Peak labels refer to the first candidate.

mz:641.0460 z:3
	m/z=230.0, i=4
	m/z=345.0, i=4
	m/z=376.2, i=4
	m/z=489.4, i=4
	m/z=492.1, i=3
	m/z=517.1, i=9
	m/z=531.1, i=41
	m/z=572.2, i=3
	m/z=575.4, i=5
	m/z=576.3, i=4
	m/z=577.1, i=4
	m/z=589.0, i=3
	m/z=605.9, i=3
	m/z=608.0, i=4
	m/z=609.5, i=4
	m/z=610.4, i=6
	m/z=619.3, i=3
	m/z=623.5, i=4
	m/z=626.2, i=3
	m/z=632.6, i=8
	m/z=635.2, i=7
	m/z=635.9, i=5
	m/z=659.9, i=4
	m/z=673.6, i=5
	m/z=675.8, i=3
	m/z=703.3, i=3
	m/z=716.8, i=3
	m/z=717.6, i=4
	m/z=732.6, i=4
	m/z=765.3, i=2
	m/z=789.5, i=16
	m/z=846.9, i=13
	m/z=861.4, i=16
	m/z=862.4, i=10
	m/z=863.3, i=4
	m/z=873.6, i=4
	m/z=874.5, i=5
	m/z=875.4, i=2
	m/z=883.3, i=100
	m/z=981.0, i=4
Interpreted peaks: 531.1 is b5++, 861.4 is y6, 862.4 is y6 13C, 376.2 is y1, 345.0 is b1, 732.6 is y9++, 608.0 is b7++, 489.4 is y2, 703.3 is b4, 572.2 is b3, 716.8 is b9++
Putative peptide: (+229.16)-DLNMK(+229.16)PGMSLK(+229.16)
ID confidence: 0.99
Mods: a TMT 6/10/11-plex tag on the N-terminus, a TMT 6/10/11-plex tag on K5 and a TMT 6/10/11-plex tag on K11; Chemical formula: C76[13C]12H152N17[15N]3O22S2; Precursor error: +0.9 ppm; Bonds covered: 8 of 10; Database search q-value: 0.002; Organism: Mus musculus; Measured neutral mass: 1920.116 Da; Order not fixed by the main ion series: P6-G7, M8-S9

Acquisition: Derived from Mus musculus. Cleaved with trypsin. Instrument: Orbitrap Fusion Lumos; fragmentation: CID. Fragment masses are of low resolution, good to about 0.5 m/z.